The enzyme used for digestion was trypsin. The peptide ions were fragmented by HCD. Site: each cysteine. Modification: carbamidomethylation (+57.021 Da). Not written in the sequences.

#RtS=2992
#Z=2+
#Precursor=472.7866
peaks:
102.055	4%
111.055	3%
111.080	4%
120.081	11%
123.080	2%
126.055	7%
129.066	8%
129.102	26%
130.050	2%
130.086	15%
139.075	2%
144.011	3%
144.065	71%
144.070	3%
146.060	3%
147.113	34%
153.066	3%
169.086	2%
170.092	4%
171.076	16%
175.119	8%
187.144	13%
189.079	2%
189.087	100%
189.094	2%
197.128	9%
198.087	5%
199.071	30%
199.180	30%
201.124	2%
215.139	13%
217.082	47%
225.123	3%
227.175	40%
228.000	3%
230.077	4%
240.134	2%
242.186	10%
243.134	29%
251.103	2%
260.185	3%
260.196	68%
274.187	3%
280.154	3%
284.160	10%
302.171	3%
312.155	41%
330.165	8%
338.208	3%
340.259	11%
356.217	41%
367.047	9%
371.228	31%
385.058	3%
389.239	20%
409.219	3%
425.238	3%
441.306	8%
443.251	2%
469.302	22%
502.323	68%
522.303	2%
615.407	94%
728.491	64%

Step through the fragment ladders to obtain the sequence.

Precursor: m/z 472.7866; charge: 2+; neutral mass: 943.559 Da.

y series, C-terminal end first, starting from the mass of water plus a proton (19.018):
y1 147.113: +128.095 = K
y2 260.196: +113.083 = L/I
y3 389.239: +129.043 = E
y4 502.323: +113.084 = L/I
y5 615.407: +113.084 = L/I
Last y -> MH+ (whole peptide): 329.16 = a gap that this step does not resolve

Reading the b ions from the N-terminus, with a proton (1.007) as the start:
b2 215.139: +214.132 = a gap that may be L/I + T (this step gives no order)
b3 330.165: +115.026 = D
b4 443.251: +113.086 = L/I

From these steps alone: <214.132>DLLELK. Read L as L or I.

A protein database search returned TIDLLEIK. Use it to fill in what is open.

Gap 214.132 -> TI (214.132)
Peptide mass: 943.559 Da (calculated).

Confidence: 0.99
What each peak is: 102.055 (Imm-E), 129.102 (y1-H2O), 130.086 (y1-NH3), 147.113 (y1), 187.144 (a2), 197.128 (b2-H2O), 215.139 (b2), 242.186 (y2-H2O), 260.196 (y2), 302.171 (a3), 312.155 (b3-H2O), 330.165 (b3), 338.208 (LLE-H2O internal), 356.217 (LLE internal), 371.228 (y3-H2O), 389.239 (y3), 425.238 (b4-H2O), 443.251 (b4), 469.302 (LLEI internal), 502.323 (y4), 615.407 (y5)